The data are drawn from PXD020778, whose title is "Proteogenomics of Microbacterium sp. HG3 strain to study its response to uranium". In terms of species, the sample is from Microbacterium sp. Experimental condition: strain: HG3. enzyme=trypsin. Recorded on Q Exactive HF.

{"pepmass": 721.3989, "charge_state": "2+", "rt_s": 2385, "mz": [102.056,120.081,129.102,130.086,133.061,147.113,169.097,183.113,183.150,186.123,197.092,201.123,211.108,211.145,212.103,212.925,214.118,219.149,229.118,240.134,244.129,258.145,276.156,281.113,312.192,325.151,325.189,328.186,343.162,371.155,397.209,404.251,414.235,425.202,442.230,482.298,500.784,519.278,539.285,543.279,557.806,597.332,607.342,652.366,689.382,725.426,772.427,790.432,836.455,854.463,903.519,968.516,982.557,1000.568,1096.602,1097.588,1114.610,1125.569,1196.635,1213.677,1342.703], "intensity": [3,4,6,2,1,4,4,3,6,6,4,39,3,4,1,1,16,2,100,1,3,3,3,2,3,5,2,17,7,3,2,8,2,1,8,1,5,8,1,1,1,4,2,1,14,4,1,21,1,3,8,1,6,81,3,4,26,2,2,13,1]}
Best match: VEVNPLTGIDKEK, probability 99%
Mods: none | Calculated monoisotopic mass: 1440.7824 Da | Precursor error: +0.6 ppm | Matched intensity: 90% | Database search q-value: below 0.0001 | Residues the ladder does not order: V1-E2, G8-I9
Peak identities:
ion	m/z
immonium E	102.056
y1-H2O	129.102
y1-NH3	130.086
y1	147.113
internal PL-CO	183.150
internal VN-CO	186.123
a2	201.123
b2-H2O	211.108
internal PL	211.145
internal NP	212.103
internal VN	214.118
b2	229.118
internal DK	244.129
y2-H2O	258.145
y2	276.156
internal PLT	312.192
internal EVN-H2O	325.151
internal NPL	325.189
b3	328.186
internal EVN	343.162
y3	404.251
a4	414.235
b4-NH3	425.202
b4	442.230
internal PLTGI	482.298
y9^2+	500.784
y4	519.278
b5	539.285
y10^2+	557.806
y11^2+	607.342
b6	652.366
y6	689.382
y7-H2O	772.427
y7	790.432
y8	903.519
y9-H2O	982.557
y9	1000.568
y10-H2O	1096.602
y10-NH3	1097.588
y10	1114.610
y11	1213.677